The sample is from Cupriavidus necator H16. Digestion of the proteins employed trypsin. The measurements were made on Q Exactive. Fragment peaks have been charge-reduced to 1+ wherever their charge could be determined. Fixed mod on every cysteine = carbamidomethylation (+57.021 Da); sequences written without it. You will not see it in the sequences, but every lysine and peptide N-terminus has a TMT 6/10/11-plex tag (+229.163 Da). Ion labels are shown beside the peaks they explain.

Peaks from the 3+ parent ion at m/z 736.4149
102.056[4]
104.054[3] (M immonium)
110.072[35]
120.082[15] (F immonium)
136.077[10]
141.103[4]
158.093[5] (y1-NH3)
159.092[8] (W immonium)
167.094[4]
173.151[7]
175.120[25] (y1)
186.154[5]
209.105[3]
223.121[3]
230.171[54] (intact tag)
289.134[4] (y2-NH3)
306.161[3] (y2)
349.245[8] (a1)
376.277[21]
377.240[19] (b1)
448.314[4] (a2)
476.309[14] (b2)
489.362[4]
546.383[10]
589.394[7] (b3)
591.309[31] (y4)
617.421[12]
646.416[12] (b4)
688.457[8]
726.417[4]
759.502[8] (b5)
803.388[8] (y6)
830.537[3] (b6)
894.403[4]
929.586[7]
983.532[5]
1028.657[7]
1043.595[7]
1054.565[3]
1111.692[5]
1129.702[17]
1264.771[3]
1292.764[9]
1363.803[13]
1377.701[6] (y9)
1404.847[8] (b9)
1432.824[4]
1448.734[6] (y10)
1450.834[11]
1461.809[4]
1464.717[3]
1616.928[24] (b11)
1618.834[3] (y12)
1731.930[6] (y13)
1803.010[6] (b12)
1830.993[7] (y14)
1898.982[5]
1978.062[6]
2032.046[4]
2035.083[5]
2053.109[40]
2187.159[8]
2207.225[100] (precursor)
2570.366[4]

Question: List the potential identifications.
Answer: FVLGIAGCKPDWVMR, probability 0.99

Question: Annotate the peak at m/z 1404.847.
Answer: m/z 1404.847, ion b9, the first 9 residues (FVLGIAGCK), charge 1+.